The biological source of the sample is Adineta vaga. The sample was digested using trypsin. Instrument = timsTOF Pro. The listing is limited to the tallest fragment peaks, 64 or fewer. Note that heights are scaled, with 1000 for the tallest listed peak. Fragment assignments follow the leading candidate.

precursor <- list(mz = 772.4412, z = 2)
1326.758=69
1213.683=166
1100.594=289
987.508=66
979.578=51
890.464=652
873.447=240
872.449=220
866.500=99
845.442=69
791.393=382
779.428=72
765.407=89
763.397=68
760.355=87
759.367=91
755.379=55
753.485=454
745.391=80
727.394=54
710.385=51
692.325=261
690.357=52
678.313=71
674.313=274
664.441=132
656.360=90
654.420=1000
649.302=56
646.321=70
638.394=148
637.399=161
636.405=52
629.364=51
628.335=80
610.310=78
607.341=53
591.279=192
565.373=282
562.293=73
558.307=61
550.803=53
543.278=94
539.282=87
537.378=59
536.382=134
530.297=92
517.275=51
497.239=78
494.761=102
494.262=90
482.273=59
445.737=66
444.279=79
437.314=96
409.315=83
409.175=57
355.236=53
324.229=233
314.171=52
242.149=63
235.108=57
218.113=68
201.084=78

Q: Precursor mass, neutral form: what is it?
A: 1542.868 Da; that is (m/z − 1.00728) times 2.

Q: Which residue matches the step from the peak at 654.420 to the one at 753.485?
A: Between the peaks lies a gap of 99.065, matching valine (V), for which the residue mass is 99.068.

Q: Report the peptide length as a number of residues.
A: It contains 14 residues.

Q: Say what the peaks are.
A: 218.113 (y(2) +QA) | 444.279 (y(4) +LL) | 654.420 (y(6) +PI) | 753.485 (y(7) +V) | 235.108 (b(2) +AY) | 591.279 (b(5) +LDQ) | 692.325 (b(6) +T) | 791.393 (b(7) +V) | 890.464 (b(8) +V) | 987.508 (b(9) +P) | 1100.594 (b(10) +I) | 1213.683 (b(11) +L) | 1326.758 (b(12) +L) | 201.084 (y(2)-17) | 314.171 (y(3)-17) | 637.399 (y(6)-17) | 674.313 (b(6)-18) | 872.449 (b(8)-18) | 873.447 (b(8)-17) | 763.397 (a(7)) | 242.149 (internal LQ) | 324.229 (internal PIL) | 355.236 (internal LLQ) | 437.314 (internal PILL) | 565.373 (internal PILLQ)

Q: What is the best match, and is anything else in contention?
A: AYLDQTVVPILLQA
Est. probability: 0.99